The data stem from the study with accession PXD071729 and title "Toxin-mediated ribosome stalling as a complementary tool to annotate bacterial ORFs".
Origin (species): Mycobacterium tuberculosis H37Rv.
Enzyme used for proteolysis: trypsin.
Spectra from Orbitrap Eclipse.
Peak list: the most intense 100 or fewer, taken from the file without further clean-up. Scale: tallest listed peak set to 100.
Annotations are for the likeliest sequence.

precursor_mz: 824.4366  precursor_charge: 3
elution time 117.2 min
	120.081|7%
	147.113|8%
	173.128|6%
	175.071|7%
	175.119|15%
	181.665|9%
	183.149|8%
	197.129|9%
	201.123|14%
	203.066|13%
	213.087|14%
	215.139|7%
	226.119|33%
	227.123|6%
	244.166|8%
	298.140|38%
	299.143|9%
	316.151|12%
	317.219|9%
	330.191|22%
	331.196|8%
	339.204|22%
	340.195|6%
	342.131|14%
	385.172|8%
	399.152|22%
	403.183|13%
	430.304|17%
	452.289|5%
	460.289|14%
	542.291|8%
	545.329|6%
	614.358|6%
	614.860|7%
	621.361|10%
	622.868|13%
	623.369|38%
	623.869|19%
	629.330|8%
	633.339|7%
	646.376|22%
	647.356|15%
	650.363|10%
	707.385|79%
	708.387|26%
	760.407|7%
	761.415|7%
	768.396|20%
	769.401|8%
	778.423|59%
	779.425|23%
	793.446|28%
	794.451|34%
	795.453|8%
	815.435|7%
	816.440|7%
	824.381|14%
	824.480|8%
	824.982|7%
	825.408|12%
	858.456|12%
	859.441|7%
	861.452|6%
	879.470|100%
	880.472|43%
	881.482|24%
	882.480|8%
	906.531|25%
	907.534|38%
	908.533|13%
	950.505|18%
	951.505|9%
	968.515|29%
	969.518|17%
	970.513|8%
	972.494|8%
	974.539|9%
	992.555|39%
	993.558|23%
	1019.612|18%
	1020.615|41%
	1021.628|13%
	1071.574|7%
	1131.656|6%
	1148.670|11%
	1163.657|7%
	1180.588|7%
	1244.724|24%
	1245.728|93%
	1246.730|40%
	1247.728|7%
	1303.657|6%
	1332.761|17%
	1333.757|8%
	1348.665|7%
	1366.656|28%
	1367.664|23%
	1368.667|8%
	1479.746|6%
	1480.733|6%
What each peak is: 175.12 -> y1; 460.29 -> y4; 650.36 -> y5; 707.39 -> y6; 778.42 -> y7; 879.47 -> y8; 992.56 -> y9; 621.36 -> b6; 768.40 -> b7; 968.52 -> b9; 1180.59 -> b11; 1366.66 -> b13; 1479.75 -> b14; 633.34 -> y5-NH3; 760.41 -> y7-H2O; 861.45 -> y8-H2O; 974.54 -> y9-H2O; 950.51 -> b9-H2O; 183.15 -> a2; 342.13 -> int. PDE; 399.15 -> int. PDEG; 629.33 -> int. PLAM[Oxidation]LS; 708.39 -> y6 13C; 769.40 -> b7 13C; 779.43 -> y7 13C; 880.47 -> y8 13C; 881.48 -> y8 13C2; 882.48 -> y8 13C3; 951.51 -> b9-H2O 13C; 969.52 -> b9 13C; 970.51 -> b9 13C2; 993.56 -> y9 13C; 1367.66 -> b13 13C; 1368.67 -> b13 13C2
Best candidate: LPEPLAM[Oxidation]LSPDEGLLTAGW[Trp->Kynurenin]ATLR
How sure: 90%
Other contenders: none
Elemental formula: C110H179N27O35S | Precursor error: +4.1 ppm | Backbone bonds with an ion: 12 of 22 | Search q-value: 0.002 | Source protein: Alkyl hydroperoxide reductase Rv2159c (Rv2159c, O06218) | Residues: 33-55 | Species: Mycobacterium tuberculosis | Neutral mass: 2470.288 Da | Stretches of unproven order: L1-A6, L8-S9, P10-D11, E12-G13, A20-L22